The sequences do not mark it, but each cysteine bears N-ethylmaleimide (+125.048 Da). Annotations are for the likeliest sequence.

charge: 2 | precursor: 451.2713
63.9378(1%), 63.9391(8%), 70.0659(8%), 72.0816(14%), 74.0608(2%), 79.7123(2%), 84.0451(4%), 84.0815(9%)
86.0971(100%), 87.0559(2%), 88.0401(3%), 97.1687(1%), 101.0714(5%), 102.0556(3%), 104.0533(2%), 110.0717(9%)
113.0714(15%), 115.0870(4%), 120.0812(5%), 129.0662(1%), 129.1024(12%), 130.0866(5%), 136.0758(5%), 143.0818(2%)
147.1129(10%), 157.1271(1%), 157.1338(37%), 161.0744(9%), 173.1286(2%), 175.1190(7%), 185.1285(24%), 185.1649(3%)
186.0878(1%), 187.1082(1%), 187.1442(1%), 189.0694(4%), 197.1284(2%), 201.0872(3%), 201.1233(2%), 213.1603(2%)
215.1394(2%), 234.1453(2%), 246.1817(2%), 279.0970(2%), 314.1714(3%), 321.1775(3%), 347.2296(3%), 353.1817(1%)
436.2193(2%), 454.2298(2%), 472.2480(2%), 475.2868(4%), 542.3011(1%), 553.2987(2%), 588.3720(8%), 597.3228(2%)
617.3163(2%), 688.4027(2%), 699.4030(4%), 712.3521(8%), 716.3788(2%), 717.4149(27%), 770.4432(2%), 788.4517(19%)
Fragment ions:
- y1 +K, 147.11
- y2 +V, 246.18
- y3 +T, 347.23
- y4 +Q, 475.29
- y5 +L, 588.37
- y6 +E, 717.41
- y7 +A, 788.45
- b2 +LA, 185.13
- b3 +E, 314.17
- y1-H2O, 129.10
- y1-NH3, 130.09
- y6-H2O, 699.40
- y7-H2O, 770.44
- a2, 157.13
- int TV-CO, 173.13
- int AE, 201.09
- int TV, 201.12
- immonium V, 72.08
- immonium T, 74.06
- immonium E-H2O, 84.05
- immonium K-NH3, 84.08
- immonium L/I, 86.10
- immonium Q, 101.07
- immonium E, 102.06
Match: LAELQTVK
Probability: 0.99
Could also be: n/a
Monoisotopic mass: 900.5280 Da; Mass error: +0.0 ppm; Share of listed intensity explained: 69%; Species: Drosophila melanogaster; Precursor neutral mass: 900.528 Da; Residues the ladder does not order: none

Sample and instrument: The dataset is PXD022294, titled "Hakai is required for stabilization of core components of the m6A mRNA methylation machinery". The sample analysed here came from Drosophila melanogaster. Sample details: strain: S2R+; material: cells; genotype: control knockdown (lacZ dsRNA). Protease used: trypsin. Data were collected with HCD fragmentation on Q Exactive Plus.